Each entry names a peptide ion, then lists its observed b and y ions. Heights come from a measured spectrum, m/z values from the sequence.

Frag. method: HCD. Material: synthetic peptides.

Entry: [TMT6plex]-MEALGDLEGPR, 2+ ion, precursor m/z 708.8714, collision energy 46
175.119	53	y1
272.172	18	y2
329.193	100	y3
361.211	45	b1
458.236	7	y4
490.253	91	b2
561.290	70	b3
571.320	64	y5
674.374	22	b4
686.347	3	y6
731.396	13	b5
743.368	6	y7
846.423	81	b6
856.452	5	y8
927.489	9	y9
959.507	3	b7
1056.532	3	y10

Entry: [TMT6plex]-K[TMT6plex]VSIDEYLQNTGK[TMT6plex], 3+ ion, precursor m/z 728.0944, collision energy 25
343.752	2	b2++
376.276	11	y1
387.268	4	b3++
388.727	11	y5++
433.297	55	y2
443.810	6	b4++
445.269	6	y6++
501.323	62	b5++
526.801	2	y7++
534.345	43	y3
565.845	38	b6++
587.428	2	b1
647.376	79	b7++
648.388	87	y4
703.918	100	b8++
767.948	89	b9++
776.446	55	y5
824.969	38	b10++
875.493	34	b11++
889.530	21	y6
904.004	6	b12++
1001.640	4	b5
1052.594	6	y7
1130.682	9	b6
1181.636	17	y8
1293.745	11	b7
1296.663	4	y9
1406.830	13	b8

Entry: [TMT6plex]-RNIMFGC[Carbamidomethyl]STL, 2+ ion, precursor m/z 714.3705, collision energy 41
132.102	39	y1
233.150	69	y2
386.271	38	b1
446.257	52	b5++
474.768	66	b6++
500.314	34	b2
554.783	100	b7++
598.299	25	b8++
613.398	41	b3
648.823	9	b9++
744.439	58	b4
891.507	28	b5
948.529	48	b6
1195.591	6	b8

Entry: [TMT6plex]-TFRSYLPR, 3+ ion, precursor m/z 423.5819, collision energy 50
136.589	1	y2++
175.119	100	y1
193.132	2	y3++
272.172	47	y2
317.697	36	b3++
331.218	59	b1
361.213	7	b4++
385.256	10	y3
478.286	18	b2
548.319	8	y4
634.387	2	b3
635.351	15	y5
721.419	1	b4

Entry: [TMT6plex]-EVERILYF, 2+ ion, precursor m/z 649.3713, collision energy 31
166.086	40	y1
329.150	49	y2
359.213	38	b1
372.216	58	b4++
428.758	22	b5++
458.281	27	b2
485.300	62	b6++
566.832	100	b7++
587.324	36	b3
711.419	17	y5
939.530	41	y7
969.593	15	b6

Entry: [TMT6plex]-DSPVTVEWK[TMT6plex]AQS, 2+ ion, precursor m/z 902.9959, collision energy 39
345.197	100	b1
432.229	41	b2
529.282	7	b3
628.350	24	b4
662.403	15	y4
729.398	33	b5
750.927	13	b9++
786.445	11	b10++
828.466	15	b6
848.483	14	y5
850.475	7	b11++
957.509	26	b7
977.525	9	y6
1076.594	4	y7
1143.588	5	b8
1177.641	3	y8
1373.763	4	y10
1460.795	2	y11

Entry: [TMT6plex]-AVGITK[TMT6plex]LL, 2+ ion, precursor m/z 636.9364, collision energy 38
301.207	100	b1
400.276	61	b2
457.297	37	b3
514.847	77	b6++
570.381	43	b4
571.389	69	b7++
602.444	22	y3
671.429	20	b5
703.492	38	y4
816.576	7	y5
873.597	53	y6
972.665	32	y7

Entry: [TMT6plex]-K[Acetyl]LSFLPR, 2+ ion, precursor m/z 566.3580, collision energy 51
175.119	40	y1
272.172	39	y2
385.256	6	y3
400.276	100	b1
513.360	42	b2
532.324	4	y4
600.392	53	b3
619.356	5	y5
732.440	5	y6
747.460	6	b4

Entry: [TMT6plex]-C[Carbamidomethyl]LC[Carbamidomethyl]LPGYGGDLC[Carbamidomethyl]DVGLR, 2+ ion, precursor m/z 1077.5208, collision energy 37
175.119	23	y1
288.203	2	y2
345.224	10	y3
390.201	58	b1
444.293	87	y4
503.285	30	b2
559.320	5	y5
663.316	100	b3
719.350	4	y6
776.400	47	b4
832.435	44	y7
930.474	8	b6
947.461	1	y8
1004.483	4	y9
1061.504	8	y10
1093.537	4	b7
1150.559	2	b8
1224.568	2	y11
1281.589	6	y12
1322.607	5	b10
1378.642	34	y13
1491.726	3	y14
1651.757	3	y15

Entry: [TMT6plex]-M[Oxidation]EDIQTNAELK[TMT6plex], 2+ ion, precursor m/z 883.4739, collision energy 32
376.276	100	y1
377.206	18	b1
489.360	80	y2
506.248	11	b2
618.402	33	y3
621.275	51	b3
689.440	30	y4
734.359	17	b4
803.482	43	y5
862.418	15	b5
904.530	61	y6
963.465	6	b6
1032.589	47	y7
1077.508	9	b7
1145.673	80	y8
1148.546	6	b8
1260.700	24	y9
1277.588	16	b9
1389.742	27	y10

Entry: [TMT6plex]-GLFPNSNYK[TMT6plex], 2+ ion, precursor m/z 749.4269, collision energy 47
287.192	100	b1
376.276	20	y1
400.276	62	b2
539.339	8	y2
547.344	17	b3
653.382	2	y3
740.414	3	y4
758.440	2	b5
854.457	1	y5
951.510	3	y6

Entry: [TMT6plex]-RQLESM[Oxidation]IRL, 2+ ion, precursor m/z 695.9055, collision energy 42
132.102	11	y1
288.203	44	y2
378.732	28	b4++
386.271	100	b1
401.287	33	y3
422.248	44	b5++
495.766	28	b6++
514.330	22	b2
552.308	6	b7++
635.354	11	y5
756.457	78	b4
843.489	22	b5

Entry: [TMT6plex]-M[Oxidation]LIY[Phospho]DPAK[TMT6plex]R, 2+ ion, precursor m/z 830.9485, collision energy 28
175.119	9	y1
377.206	10	b1
490.290	4	b2
532.377	4	y2
603.374	5	b3
642.849	1	y8++
700.467	100	y4
743.893	3	b8++
815.494	2	y5
846.403	2	b4
961.430	54	b5
1058.523	4	y6
1129.520	1	b7
1171.607	2	y7
1284.691	4	y8